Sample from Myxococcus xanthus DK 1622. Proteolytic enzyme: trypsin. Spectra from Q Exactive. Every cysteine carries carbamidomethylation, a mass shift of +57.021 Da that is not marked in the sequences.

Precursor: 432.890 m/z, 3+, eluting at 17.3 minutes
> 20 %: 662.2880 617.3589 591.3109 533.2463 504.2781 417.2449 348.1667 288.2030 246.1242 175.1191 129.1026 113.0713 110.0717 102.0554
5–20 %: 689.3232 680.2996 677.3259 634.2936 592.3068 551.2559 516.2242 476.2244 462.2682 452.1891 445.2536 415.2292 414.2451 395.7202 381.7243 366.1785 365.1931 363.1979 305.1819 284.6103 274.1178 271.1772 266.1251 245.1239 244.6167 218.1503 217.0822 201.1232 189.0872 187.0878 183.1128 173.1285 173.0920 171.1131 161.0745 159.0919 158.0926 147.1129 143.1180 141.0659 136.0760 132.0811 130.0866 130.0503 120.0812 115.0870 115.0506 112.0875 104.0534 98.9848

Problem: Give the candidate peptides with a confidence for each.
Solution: EVHQGELSELR, 0.99

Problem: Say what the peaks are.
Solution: [(102.0554, "a1"), (110.0717, "immonium H"), (112.0875, "immonium R-NH3"), (158.0926, "y1-NH3"), (175.1191, "y1"), (189.0872, "SE-CO internal"), (201.1232, "a2"), (217.0822, "SE internal"), (266.1251, "HQ internal"), (271.1772, "y2-NH3"), (288.2030, "y2"), (348.1667, "b3-H2O"), (365.1931, "y6-NH3++"), (366.1785, "b3"), (417.2449, "y3"), (452.1891, "HQGE internal"), (476.2244, "b4-H2O"), (504.2781, "y4"), (533.2463, "b5-H2O"), (551.2559, "b5"), (617.3589, "y5"), (662.2880, "b6-H2O"), (680.2996, "b6")]

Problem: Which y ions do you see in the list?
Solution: y1, y2, y3, y4 and y5.